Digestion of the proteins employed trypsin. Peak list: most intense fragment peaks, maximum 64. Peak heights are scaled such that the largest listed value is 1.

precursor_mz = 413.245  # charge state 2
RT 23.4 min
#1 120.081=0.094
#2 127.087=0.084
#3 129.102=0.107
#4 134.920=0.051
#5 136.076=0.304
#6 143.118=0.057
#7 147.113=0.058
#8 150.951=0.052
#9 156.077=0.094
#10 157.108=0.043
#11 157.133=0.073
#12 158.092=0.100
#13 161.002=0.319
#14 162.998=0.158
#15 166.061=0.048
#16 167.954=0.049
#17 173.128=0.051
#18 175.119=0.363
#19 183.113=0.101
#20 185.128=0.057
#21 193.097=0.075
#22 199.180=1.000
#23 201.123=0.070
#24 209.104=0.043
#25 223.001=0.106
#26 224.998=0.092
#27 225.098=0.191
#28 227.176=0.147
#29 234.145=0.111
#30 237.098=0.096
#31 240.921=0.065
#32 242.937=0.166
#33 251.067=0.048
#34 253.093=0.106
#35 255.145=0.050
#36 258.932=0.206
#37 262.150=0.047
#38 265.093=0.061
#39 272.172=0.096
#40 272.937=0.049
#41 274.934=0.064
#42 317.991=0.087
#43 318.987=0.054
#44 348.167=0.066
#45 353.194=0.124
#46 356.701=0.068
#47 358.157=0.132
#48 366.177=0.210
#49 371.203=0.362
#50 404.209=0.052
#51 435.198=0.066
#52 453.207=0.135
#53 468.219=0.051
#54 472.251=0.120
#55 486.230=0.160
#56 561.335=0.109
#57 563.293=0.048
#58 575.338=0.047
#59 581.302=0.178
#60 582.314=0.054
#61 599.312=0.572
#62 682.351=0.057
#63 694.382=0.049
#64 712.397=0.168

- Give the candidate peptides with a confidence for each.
  LILDHSK, 0.99

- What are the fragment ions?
  y1 (147.113), y2 (234.145), y3 (371.203), y4 (486.230), y5 (599.312), y6 (712.397), y6 2+ (356.701), b2 (227.176), y1-H2O (129.102), y3-H2O (353.194), y4-H2O (468.219), y5-H2O (581.302), y6-H2O (694.382), a2 (199.180), LDH internal (366.177), LDHS internal (453.207)

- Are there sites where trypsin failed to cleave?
  No, none.